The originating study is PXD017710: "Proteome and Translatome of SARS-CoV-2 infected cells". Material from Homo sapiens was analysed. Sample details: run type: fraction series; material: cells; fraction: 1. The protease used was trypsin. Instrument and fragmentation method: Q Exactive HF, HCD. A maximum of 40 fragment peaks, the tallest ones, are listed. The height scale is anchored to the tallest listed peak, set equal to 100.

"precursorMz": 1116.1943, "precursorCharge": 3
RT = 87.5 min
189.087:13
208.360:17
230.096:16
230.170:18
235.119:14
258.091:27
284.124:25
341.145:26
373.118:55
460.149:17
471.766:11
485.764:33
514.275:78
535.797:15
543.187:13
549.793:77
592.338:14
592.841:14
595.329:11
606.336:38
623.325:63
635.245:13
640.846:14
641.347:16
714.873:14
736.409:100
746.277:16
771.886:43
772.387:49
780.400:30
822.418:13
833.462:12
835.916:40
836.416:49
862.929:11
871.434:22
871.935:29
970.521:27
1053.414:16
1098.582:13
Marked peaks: y2-H2O = 189.087, PC(cam)-CO internal = 230.096, cleaved tag = 230.170, PH internal = 235.119, PC(cam) internal = 258.091, PAD internal = 284.124, GPAD internal = 341.145, PC(cam)D internal = 373.118, PC(cam)DS internal = 460.149, b6(2+) = 485.764, b7(2+) = 514.275, b8(2+) = 549.793, a3 = 595.329, b9(2+) = 606.336, b3 = 623.325, b10-H2O(2+) = 640.846, b10-H2O(2+)+i = 641.347, b4 = 736.409, b12(2+) = 771.886, b12(2+)+i = 772.387, b5 = 833.462, b13(2+) = 835.916, b13(2+)+i = 836.416, b14-NH3(2+) = 862.929, b14(2+) = 871.434, b14(2+)+i = 871.935, b6 = 970.521, y10 = 1053.414, b8 = 1098.582
Matches:
1) (tmt)-YTELPHGAISEDQAVGPADIPC(cam)DSTGQTST [0.90]
Modifications: a TMT 6/10/11-plex tag on the N-terminus and carbamidomethylation on C22
Theoretical neutral mass: 3345.5510 Da
Precursor mass error: +3.0 ppm
Share of listed intensity explained: 85%
Backbone bonds with an ion: 11 of 29
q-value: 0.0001
Protein: dCTP pyrophosphatase 1 (DCTPP1, Q9H773)
Location: 141-170
Observed mass: 3345.561 Da